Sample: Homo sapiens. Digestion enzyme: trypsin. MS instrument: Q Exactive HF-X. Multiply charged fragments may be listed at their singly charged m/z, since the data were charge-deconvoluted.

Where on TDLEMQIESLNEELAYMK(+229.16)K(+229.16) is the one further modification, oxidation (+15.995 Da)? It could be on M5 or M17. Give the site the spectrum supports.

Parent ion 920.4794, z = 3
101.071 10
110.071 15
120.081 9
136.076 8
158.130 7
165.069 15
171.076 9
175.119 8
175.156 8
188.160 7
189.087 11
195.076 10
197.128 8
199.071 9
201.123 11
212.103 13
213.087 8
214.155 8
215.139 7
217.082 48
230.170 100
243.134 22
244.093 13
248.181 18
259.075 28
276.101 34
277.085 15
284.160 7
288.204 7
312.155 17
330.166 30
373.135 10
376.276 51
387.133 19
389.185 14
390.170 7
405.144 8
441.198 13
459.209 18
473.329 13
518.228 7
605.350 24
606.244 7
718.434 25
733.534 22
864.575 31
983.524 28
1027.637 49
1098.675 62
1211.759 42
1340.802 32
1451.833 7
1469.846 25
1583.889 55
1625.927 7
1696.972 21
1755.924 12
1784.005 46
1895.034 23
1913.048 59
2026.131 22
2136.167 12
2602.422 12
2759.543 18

Ion evidence (y5 at 1098.675, y9 at 1583.889 and y12 at 1913.048) fits M5, not M17. Site assignment: M5 (TDLEM(+15.99)QIESLNEELAYMK(+229.16)K(+229.16)).

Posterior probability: 99%
Assignments:
- immonium Q, 101.071
- immonium Y, 136.076
- a2, 189.087
- b2-H2O, 199.071
- internal SL, 201.123
- internal LE-CO, 215.139
- b2, 217.082
- whole tag, 230.170
- internal LE, 243.134
- internal NE, 244.093
- internal EM(+15.99)-H2O, 259.075
- internal M(+15.99)Q, 276.101
- internal EM(+15.99), 277.085
- b3-H2O, 312.155
- b3, 330.166
- internal NEE, 373.135
- y1, 376.276
- internal EM(+15.99)Q-H2O, 387.133
- internal M(+15.99)QI, 389.185
- internal LEM(+15.99), 390.170
- internal EM(+15.99)Q, 405.144
- b4-H2O, 441.198
- b4, 459.209
- internal LEM(+15.99)Q, 518.228
- b5, 606.244
- y2, 733.534
- y3, 864.575
- y4, 1027.637
- y5, 1098.675
- y6, 1211.759
- y7, 1340.802
- y8-H2O, 1451.833
- y8, 1469.846
- y9, 1583.889
- y10, 1696.972
- y11, 1784.005
- y12-H2O, 1895.034
- y12, 1913.048
- y13, 2026.131
- y14-H2O, 2136.167